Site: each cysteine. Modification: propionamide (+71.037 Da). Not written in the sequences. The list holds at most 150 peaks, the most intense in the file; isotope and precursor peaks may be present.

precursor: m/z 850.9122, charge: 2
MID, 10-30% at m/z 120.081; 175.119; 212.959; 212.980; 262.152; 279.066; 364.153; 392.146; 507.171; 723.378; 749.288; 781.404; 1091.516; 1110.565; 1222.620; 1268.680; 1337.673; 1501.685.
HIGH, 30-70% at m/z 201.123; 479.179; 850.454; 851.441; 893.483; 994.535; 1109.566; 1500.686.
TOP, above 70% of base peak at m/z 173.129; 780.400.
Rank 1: TVM(+31.99)DIDTLGTFNVSR (0.90)
Monoisotopic mass: 1699.8087 Da; Share of listed intensity explained: 78%; From protein: Peroxisomal 2,4-dienoyl-CoA reductase [(3E)-enoyl-CoA-producing] (DECR2, Q3ZBW6); Observed mass: 1699.810 Da; Order not shown by the fragments: T1-V2, T10-V13
Peak identities: imm(F) (120.08) | a2 (173.13) | y1 (175.12) | b2 (201.12) | y2 (262.15) | internal M(+31.99)D (279.07) | b3 (364.15) | internal M(+31.99)DI (392.15) | b4 (479.18) | y6 (723.38) | y7 (780.40) | y7 M+1 (781.40) | y8 (893.48) | y9 (994.54) | y10 (1109.57) | y10 M+1 (1110.57) | y11 (1222.62) | y12 (1337.67) | y13 (1500.69) | y13 M+1 (1501.69)

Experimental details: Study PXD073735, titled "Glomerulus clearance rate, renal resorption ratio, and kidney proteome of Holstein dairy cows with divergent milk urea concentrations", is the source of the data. Sample origin: Bos taurus. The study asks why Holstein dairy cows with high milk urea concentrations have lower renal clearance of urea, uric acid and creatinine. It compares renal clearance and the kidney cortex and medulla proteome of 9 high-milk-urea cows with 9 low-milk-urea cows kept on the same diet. Recorded for this sample: strain: German Holstein; material: kidney cortex and medulla; medium: total mixed ration, 15% crude protein. Proteins were digested with trypsin. For these measurements the instrument was Q Exactive HF.